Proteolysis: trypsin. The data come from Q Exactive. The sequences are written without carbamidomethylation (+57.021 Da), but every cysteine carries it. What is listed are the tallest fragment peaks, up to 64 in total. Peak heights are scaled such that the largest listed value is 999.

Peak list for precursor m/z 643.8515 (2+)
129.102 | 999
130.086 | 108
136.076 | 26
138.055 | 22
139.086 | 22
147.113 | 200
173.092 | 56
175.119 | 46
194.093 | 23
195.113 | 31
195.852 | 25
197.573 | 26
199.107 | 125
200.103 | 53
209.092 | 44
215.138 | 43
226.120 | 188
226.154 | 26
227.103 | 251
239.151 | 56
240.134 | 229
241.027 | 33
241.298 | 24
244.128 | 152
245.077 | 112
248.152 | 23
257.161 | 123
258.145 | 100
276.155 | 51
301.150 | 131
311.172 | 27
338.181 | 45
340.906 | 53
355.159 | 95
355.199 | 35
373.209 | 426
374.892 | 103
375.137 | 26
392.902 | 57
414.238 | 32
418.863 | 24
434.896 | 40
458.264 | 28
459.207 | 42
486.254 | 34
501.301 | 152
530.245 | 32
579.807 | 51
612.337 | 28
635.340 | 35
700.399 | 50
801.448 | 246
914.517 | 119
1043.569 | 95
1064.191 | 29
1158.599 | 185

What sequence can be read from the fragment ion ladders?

The precursor's neutral mass is 1285.688 Da, given m/z 643.8515 and charge 2+.

The y ions, taken from the C-terminus, build up from water plus a proton (19.018):
y1 147.113: +128.095 = K
y2 276.155: +129.042 = E
y3 373.209: +97.054 = P
y4 501.301: +128.092 = K
y6 700.399: +199.098 = tentatively A + Q, order unknown
y7 801.448: +101.049 = T
y8 914.517: +113.069 = L/I
y9 1043.569: +129.052 = E
y10 1158.599: +115.030 = D
What is left from the last y ion to MH+: 128.10 = K

b series | from N-terminus | start H+ (1.007):
b2 244.128: +243.121 = tentatively D + K, or G + W, or R + S, order unknown
b4 486.254: +242.126 = tentatively E + L/I, or K + N, order unknown

Together the steps give KDELT[199.098 Da]KPEK, with each open stretch written as its mass. Mass does not tell L from I, so L stands for either.

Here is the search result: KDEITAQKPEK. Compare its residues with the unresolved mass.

Gap 199.098 -> AQ (199.096)
Peptide mass: 1285.688 Da (calculated).

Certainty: 0.99
Annotation: 129.102 is y1-H2O, 130.086 is y1-NH3, 147.113 is y1, 173.092 is internal TA, 200.103 is internal AQ, 215.138 is internal IT, 226.120 is b2-H2O, 226.154 is internal KP, 227.103 is b2-NH3, 244.128 is b2, 245.077 is internal DE, 257.161 is internal QK, 258.145 is y2-H2O, 276.155 is y2, 301.150 is internal TAQ, 355.159 is b3-H2O, 355.199 is y3-H2O, 373.209 is y3, 414.238 is internal ITAQ, 458.264 is a4, 459.207 is internal DEIT, 486.254 is b4, 501.301 is y4, 579.807 is y10^2, 612.337 is y5-NH3, 635.340 is precursor-NH3^2, 700.399 is y6, 801.448 is y7, 914.517 is y8, 1043.569 is y9, 1158.599 is y10